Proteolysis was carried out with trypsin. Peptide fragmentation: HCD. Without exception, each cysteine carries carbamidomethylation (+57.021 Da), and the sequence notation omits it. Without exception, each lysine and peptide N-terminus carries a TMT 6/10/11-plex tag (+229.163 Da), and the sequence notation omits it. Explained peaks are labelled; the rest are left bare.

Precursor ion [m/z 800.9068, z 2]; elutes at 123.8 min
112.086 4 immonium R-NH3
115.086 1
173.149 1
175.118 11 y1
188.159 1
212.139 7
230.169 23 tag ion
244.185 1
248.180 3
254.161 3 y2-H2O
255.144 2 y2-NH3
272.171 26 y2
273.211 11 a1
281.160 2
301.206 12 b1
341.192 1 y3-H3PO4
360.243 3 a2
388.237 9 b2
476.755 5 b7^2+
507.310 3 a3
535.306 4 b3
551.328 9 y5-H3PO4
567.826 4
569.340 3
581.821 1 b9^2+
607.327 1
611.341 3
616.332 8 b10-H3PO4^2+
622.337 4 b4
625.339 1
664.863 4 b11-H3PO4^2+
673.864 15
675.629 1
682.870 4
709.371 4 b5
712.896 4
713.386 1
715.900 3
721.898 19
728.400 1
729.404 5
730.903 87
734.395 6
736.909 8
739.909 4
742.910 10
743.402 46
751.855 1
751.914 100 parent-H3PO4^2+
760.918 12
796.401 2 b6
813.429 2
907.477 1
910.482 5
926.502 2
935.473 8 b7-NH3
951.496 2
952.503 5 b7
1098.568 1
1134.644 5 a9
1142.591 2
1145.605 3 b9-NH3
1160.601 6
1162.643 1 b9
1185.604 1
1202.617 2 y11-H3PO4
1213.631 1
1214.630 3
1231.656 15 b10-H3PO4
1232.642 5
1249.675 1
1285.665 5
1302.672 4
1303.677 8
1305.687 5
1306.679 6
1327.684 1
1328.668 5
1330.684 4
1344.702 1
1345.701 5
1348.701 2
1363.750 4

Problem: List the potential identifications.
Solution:
  ASFSSSRPLS(ph)PR 99%